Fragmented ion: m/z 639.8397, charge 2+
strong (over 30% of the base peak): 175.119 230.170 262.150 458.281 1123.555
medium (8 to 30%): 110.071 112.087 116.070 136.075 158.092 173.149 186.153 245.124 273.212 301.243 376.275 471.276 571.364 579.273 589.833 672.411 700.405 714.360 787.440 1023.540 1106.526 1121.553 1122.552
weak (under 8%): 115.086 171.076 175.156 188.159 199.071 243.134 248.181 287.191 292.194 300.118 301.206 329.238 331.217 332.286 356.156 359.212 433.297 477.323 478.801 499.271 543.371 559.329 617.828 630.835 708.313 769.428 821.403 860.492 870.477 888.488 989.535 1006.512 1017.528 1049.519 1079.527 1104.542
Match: [TMT6plex]-K[Succinyl]LESTESR
Reliability: high, 90%
Modifications: a TMT 6/10/11-plex tag on the N-terminus and succinylation on K1
Monoisotopic mass: 1277.6666 Da
Bonds covered: 7 of 7
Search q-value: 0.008
Measured neutral mass: 1277.665 Da
Fragment annotation:
| m/z | ion |
|---|---|
| 112.087 | Imm-R-NH3 |
| 158.092 | y1-NH3 |
| 175.119 | y1 |
| 230.170 | cleaved tag |
| 245.124 | y2-NH3 |
| 262.150 | y2 |
| 458.281 | b1 |
| 543.371 | a2 |
| 571.364 | b2 |
| 579.273 | y5 |
| 630.835 | precursor-H2O(2+) |
| 672.411 | a3 |
| 700.405 | b3 |
| 708.313 | y6 |
| 769.428 | b4-H2O |
| 787.440 | b4 |
| 821.403 | y7 |
| 860.492 | a5 |
| 870.477 | b5-H2O |
| 888.488 | b5 |
| 989.535 | a6 |
| 1017.528 | b6 |

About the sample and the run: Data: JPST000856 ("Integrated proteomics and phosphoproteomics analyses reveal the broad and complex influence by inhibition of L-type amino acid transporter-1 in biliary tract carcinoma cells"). Taxon: Homo sapiens. Recorded for this sample: strain: HuCCT1; material: biliary tract cancer cells; extract: whole proteome. Enzyme used for proteolysis: trypsin. MS used: Q Exactive.